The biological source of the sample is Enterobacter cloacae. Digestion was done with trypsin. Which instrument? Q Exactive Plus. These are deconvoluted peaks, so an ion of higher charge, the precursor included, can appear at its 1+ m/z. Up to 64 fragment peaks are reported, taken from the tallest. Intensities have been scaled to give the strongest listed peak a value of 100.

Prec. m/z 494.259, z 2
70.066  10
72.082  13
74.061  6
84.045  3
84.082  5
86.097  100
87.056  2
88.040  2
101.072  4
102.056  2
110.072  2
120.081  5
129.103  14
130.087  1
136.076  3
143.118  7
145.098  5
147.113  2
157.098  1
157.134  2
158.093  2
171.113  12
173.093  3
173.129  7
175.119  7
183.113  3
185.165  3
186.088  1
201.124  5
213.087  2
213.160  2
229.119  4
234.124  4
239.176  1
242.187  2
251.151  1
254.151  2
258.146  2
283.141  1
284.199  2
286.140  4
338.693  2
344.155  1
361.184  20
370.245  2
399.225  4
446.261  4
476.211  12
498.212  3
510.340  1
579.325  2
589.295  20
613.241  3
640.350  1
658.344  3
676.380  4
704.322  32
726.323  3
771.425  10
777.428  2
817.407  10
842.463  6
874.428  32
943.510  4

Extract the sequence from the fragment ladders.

Precursor (2+) at m/z 494.259: neutral mass 986.503 Da.

We read the y series from the C-terminus, starting from water plus a proton (19.018):
y1 175.119: +156.101 = R
y ion 361.184: +186.065 = a gap consistent with W, or A + D, or E + G
y ion 476.211: +115.027 = D
y ion 589.295: +113.084 = L/I
y ion 704.322: +115.027 = D
y ion 817.407: +113.085 = L/I
y ion 874.428: +57.021 = G
Delta (MH+ - last y): 113.08 = L/I

Take a proton (1.007) as the start and read the b series from the N-terminus:
b2 171.113: +170.106 = a gap consistent with A + V, or G + L/I
b3 284.199: +113.086 = L/I
b4 399.225: +115.026 = D

Partial sequence: LGLDLD[186.065]R. L = Leu or Ile.

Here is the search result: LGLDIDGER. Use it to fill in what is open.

186.065 Da is GE, whose residues add up to 186.064.
Whole peptide: calculated 986.503 Da, measured 986.503.

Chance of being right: 99%
Explained peaks: 86.10 (immonium L/I); 874.43 (y8); 704.32 (y6); 589.30 (y5); 361.18 (y3); 476.21 (y4); 171.11 (b2); 817.41 (y7); 143.12 (a2); 175.12 (y1); 201.12 (int(LD-CO)); 399.23 (b4); 229.12 (int(LD)); 286.14 (int(GLD)); 84.05 (immonium E-H2O); 158.09 (y1-NH3); 102.06 (immonium E); 88.04 (immonium D); 284.20 (b3); 344.16 (y3-NH3)